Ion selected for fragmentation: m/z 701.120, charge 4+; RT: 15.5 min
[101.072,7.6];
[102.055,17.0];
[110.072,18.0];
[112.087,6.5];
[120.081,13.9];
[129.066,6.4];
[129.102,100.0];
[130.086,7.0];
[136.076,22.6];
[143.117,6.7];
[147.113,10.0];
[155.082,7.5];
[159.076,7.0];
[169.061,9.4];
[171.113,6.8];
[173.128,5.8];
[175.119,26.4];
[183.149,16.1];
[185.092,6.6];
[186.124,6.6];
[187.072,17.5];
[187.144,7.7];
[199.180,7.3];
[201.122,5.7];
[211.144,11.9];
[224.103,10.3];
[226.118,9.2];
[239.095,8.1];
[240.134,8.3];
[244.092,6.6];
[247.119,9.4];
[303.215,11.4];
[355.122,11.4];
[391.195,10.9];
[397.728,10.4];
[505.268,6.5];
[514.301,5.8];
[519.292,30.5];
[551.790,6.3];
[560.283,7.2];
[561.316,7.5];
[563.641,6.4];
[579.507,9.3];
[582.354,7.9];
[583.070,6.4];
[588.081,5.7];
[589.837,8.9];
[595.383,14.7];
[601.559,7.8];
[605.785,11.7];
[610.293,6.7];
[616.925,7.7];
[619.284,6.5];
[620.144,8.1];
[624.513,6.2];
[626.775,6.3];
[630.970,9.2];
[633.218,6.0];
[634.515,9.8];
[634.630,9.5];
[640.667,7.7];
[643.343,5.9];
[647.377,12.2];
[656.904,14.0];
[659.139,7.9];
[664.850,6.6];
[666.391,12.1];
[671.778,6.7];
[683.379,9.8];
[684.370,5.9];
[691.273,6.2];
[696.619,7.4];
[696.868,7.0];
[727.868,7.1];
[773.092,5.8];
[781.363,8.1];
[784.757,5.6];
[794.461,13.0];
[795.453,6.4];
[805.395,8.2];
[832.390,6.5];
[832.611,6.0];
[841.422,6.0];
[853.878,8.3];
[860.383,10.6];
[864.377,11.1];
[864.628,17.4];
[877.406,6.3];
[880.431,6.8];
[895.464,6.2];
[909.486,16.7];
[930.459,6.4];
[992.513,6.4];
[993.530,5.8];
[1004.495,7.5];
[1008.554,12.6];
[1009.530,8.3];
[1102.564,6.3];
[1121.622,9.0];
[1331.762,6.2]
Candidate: EGEGLGKNKEGNKEPILVDFKTDRK
Estimated confidence: probable, 90%
PTMs: none
Species: Homo sapiens
Precursor neutral mass: 2800.451 Da
Order not shown by the fragments: E1-G2, E3-E14, P15-I16, T22-D23
What each peak is: 102.055 a1, 112.087 immonium R-NH3, 120.081 immonium F, 129.102 y1-H2O, 130.086 y1-NH3, 147.113 y1, 159.076 a2, 169.061 b2-H2O, 187.072 b2, 244.092 internal-GEG, 303.215 y2, 355.122 b4-H2O, 397.728 y6 2+, 519.292 y4, 561.316 y9 2+, 647.377 y5, 666.391 y11 2+, 696.619 parent-H2O 4+, 696.868 parent-NH3 4+, 794.461 y6, 895.464 b9-H2O, 909.486 y7, 1008.554 y8, 1121.622 y9, 1331.762 y11

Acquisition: Sample from Homo sapiens. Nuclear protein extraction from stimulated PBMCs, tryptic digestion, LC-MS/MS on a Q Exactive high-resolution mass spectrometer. Experimental condition: material: peripheral blood mononuclear cells; treatment: inflammatory stimulation; extract: nuclear proteins; method: Q Exactive LC-MS/MS. The protein sample was treated with trypsin for digestion. Acquired with HCD fragmentation.